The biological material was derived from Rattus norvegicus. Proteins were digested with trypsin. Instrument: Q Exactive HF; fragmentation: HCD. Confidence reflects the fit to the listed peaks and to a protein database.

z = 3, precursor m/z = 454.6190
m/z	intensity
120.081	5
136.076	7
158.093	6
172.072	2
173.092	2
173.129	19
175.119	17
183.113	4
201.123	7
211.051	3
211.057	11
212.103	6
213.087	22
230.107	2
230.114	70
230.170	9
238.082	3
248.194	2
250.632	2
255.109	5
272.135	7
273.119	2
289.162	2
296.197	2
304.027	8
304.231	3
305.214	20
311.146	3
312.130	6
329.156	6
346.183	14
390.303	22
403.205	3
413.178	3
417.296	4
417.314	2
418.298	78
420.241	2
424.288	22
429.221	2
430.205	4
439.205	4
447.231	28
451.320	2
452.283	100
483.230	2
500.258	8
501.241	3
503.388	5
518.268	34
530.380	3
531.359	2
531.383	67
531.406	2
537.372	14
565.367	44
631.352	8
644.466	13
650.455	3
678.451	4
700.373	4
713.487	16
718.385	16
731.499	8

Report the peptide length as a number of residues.
It has 10 residues.

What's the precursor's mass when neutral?
Applying (m/z − 1.00728) × 3 yields 1360.835 Da.

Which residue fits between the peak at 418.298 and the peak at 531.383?
Gap of 113.085 observed, consistent with residue mass 113.084 for leucine or isoleucine (L/I).

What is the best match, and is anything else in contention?
[TMTpro]-ILISLATGNR (almost certain)

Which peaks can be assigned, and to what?
158.09 = y1-NH3 | 172.07 = internal GN | 173.09 = internal AT | 173.13 = internal IS-CO | 175.12 = y1 | 183.11 = internal IS-H2O | 201.12 = internal IS | 212.10 = internal ATG-H2O | 230.11 = internal ATG | 250.63 = y5-H2O++ | 255.11 = internal TGN-H2O | 272.14 = y2-NH3 | 273.12 = internal TGN | 289.16 = y2 | 305.21 = cleaved tag | 329.16 = y3-NH3 | 346.18 = y3 | 390.30 = a1 | 418.30 = b1 | 429.22 = y4-H2O | 430.21 = y4-NH3 | 447.23 = y4 | 500.26 = y5-H2O | 501.24 = y5-NH3 | 503.39 = a2 | 518.27 = y5 | 531.38 = b2 | 631.35 = y6 | 644.47 = b3 | 700.37 = y7-H2O | 713.49 = b4-H2O | 718.39 = y7 | 731.50 = b4